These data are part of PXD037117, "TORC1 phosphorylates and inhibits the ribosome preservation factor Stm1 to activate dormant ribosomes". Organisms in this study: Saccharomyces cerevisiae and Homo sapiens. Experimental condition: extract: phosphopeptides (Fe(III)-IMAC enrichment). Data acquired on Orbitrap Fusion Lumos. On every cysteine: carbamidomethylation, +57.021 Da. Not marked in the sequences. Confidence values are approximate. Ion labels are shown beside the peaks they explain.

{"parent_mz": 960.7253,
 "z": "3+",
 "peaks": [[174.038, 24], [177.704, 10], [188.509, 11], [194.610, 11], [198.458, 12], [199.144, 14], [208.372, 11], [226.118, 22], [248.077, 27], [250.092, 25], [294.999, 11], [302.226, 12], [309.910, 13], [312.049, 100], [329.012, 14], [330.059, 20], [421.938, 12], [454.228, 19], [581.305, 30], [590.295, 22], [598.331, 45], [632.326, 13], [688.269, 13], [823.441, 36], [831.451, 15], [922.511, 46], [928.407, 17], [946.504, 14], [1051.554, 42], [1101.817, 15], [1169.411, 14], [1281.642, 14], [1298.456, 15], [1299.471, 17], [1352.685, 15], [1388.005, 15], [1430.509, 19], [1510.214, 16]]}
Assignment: no peptide assigned
Precursor neutral mass: 2879.154 Da